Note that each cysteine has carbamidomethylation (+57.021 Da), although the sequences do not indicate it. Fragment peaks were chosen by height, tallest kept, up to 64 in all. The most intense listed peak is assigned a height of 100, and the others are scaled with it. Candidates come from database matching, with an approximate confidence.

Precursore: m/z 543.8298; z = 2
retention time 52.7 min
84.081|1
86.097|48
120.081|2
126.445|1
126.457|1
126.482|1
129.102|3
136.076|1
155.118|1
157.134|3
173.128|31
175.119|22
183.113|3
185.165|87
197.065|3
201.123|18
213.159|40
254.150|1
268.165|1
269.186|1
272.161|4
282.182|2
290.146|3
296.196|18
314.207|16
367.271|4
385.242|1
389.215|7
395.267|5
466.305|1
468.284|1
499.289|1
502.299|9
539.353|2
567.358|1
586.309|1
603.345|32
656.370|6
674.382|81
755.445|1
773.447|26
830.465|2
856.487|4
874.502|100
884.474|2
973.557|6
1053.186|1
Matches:
  LVTVATLVDR: confident
Mods: none
Theoretical neutral mass: 1085.6445 Da
Explained intensity: 94%
Organism: Sordaria macrospora
Measured neutral mass: 1085.645 Da
Annotation:
84.081|1 ?
86.097|48 immonium L/I
120.081|2 ?
126.445|1 ?
126.457|1 ?
126.482|1 ?
129.102|3 ?
136.076|1 ?
155.118|1 ?
157.134|3 ?
173.128|31 int VT-CO
175.119|22 y1
183.113|3 int VT-H2O
185.165|87 a2
197.065|3 ?
201.123|18 int VT
213.159|40 b2
254.150|1 int TVA-H2O
268.165|1 ?
269.186|1 ?
272.161|4 int TVA
282.182|2 ?
290.146|3 y2
296.196|18 b3-H2O
314.207|16 b3
367.271|4 ?
385.242|1 int VATL
389.215|7 y3
395.267|5 b4-H2O
466.305|1 b5-H2O
468.284|1 ?
499.289|1 ?
502.299|9 y4
539.353|2 ?
567.358|1 ?
586.309|1 ?
603.345|32 y5
656.370|6 y6-H2O
674.382|81 y6
755.445|1 y7-H2O
773.447|26 y7
830.465|2 ?
856.487|4 y8-H2O
874.502|100 y8
884.474|2 ?
973.557|6 y9
1053.186|1 ?

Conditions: Organism of origin: Sordaria macrospora. Sample details: strain: R19027 (wild type); genotype: wild type; genome: PRJNA391581; material: mycelium; time: 7 days; medium: BMM liquid medium; method: trypsin digestion, pH 8. enzyme=trypsin.